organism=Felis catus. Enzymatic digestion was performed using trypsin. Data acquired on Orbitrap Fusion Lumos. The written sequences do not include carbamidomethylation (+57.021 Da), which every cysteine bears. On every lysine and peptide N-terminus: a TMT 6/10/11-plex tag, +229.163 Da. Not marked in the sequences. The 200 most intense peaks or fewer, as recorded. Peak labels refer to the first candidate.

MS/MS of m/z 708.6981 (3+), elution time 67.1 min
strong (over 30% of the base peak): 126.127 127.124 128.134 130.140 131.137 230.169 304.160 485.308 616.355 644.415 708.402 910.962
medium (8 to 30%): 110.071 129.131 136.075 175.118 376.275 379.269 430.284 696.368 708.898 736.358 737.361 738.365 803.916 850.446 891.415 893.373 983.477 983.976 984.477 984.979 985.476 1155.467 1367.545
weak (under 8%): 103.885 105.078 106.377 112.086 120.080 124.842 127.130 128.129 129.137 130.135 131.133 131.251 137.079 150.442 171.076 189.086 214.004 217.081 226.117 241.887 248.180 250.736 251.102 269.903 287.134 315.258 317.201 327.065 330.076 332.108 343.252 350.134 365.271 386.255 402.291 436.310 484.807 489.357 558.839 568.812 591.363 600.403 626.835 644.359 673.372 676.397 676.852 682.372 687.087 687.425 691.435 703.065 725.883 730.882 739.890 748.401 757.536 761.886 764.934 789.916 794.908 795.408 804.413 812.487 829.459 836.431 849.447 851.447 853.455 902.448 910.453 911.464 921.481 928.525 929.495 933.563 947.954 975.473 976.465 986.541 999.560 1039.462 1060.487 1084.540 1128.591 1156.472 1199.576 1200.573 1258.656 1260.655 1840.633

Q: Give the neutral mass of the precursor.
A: M = (m/z − 1.00728) × 3 = 2123.072 Da.

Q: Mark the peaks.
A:
y1 +R: 175.12
y2 +E: 304.16
y7: 893.37
y9 +FD: 1155.47
y11 +PD: 1367.55
y13²⁺ +GK: 891.42
b1 +L: 343.25
b3 +GK: 757.54
b3²⁺: 379.27
b5²⁺ +PD: 485.31
b6²⁺ +F: 558.84
b7²⁺ +D: 616.36
b8²⁺ +C: 696.37
b9²⁺ +S: 739.89
b10²⁺ +Q: 803.92
b11²⁺ +V: 853.46
b12²⁺ +D: 910.96
b13²⁺ +E: 975.47
y2-NH3: 287.13
b9-H2O²⁺: 730.88
b10-H2O²⁺: 794.91
b12-NH3²⁺: 902.45
a1: 315.26
imm(R-NH3): 112.09
imm(F): 120.08
cleaved tag: 230.17
tag reporter: 126.13
tag reporter: 127.12
tag reporter: 127.13
tag reporter: 128.13
tag reporter: 128.13
tag reporter: 129.13
tag reporter: 129.14
tag reporter: 130.14
tag reporter: 130.14
tag reporter: 131.13
tag reporter: 131.14
b10-H2O²⁺+i: 795.41
b10²⁺+i: 804.41
b12²⁺+i: 911.46
y9+i: 1156.47

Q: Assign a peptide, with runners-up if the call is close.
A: LGKPDFDCSQVDER, probability 0.99

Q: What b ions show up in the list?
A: b1, b3, b5, b6, b7, b8, b9, b10, b11, b12 and b13.

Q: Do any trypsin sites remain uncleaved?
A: None were missed.